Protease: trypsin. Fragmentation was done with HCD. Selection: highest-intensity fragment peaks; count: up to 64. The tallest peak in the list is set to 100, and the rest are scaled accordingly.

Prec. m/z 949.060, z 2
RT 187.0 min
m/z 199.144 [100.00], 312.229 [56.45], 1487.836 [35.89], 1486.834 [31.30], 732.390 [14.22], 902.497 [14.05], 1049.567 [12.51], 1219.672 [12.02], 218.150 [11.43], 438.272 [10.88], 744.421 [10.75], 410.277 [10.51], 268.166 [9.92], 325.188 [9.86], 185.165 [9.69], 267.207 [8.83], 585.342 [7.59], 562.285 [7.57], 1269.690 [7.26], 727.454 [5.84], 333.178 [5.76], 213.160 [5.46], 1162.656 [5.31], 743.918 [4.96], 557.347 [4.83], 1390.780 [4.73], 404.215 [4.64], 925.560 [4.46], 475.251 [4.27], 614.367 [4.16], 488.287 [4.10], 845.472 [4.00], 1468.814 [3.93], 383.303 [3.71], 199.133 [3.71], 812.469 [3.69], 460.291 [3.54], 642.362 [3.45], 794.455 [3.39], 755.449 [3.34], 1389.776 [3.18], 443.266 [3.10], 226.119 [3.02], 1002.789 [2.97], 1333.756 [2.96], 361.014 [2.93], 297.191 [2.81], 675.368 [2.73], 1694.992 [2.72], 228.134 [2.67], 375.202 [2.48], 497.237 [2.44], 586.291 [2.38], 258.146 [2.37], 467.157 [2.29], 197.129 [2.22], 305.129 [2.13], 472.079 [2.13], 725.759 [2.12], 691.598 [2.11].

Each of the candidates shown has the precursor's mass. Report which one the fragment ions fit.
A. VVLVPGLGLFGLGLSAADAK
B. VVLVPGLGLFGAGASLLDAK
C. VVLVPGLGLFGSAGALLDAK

A, peptide VVLVPGLGLFGLGLSAADAK. The b and y ions that match come to 17 for A, 12 for B and 12 for C.

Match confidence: very strong
Fragment ions:
ion	m/z
int VL-28	185.165
int VP	197.129
b2	199.144
int VL	213.160
y2	218.150
int GLG	228.134
int GLS	258.146
int PGL	268.166
b3	312.229
int PGLG	325.188
y3	333.178
int GLFG	375.202
y4	404.215
int PGLGL	438.272
y5	475.251
y6	562.285
int PGLGLF	585.342
y7	675.368
y8	732.390
y16^2+	743.918
y9	845.472
y10	902.497
y11	1049.567
y12	1162.656
y13	1219.672
y15	1389.776
y15 isotope	1390.780
y16-18	1468.814
y16	1486.834
y16 isotope	1487.836